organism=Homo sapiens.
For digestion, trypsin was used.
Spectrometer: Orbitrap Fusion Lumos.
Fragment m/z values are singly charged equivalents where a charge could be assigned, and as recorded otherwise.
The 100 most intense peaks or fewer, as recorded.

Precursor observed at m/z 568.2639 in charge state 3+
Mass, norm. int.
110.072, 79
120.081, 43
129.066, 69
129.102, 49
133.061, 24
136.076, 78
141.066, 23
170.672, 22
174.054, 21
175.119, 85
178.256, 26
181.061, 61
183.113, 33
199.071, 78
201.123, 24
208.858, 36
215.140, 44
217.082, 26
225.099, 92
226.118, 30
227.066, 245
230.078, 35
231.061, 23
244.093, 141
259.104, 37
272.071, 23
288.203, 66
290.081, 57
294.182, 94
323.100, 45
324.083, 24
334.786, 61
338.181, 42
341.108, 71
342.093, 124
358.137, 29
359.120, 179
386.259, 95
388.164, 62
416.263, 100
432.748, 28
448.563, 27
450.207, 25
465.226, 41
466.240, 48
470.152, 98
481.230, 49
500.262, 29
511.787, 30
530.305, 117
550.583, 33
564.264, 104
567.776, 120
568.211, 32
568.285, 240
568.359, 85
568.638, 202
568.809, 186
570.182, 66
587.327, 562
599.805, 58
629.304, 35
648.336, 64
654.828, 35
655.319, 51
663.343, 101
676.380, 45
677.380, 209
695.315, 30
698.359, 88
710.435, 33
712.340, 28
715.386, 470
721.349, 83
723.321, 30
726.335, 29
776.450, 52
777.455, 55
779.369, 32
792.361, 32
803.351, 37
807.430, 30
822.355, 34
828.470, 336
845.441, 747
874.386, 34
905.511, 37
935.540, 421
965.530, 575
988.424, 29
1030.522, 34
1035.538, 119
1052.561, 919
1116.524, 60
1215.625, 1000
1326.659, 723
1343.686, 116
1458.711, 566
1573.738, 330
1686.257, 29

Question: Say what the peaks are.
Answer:
y10: 1215.625
y9: 1052.561
y11-NH3: 1326.659
y8: 965.530
y12: 1458.711
y5: 587.327
y6: 715.386
y7: 828.470
y13: 1573.738
b2-H2O: 227.066
DDQ internal: 359.120
DQ internal: 244.093
b3-H2O: 342.093
y9-NH3: 1035.538
y4: 530.305
y11: 1343.686
y11-H2O++: 663.343
y3: 416.263
b4-H2O: 470.152
SH internal: 225.099
y6-NH3: 698.359
y1: 175.119
y12-NH3++: 721.349
imm. H: 110.072
imm. Y: 136.076
y2: 288.203
YSH internal: 388.164
y10-NH3++: 599.805
SHLQ internal: 466.240
SHL internal: 338.181
y11+++: 448.563
a2: 217.082
DD internal: 231.061

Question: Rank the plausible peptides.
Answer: {"EDDQYSHLQGNQLR": "99%"}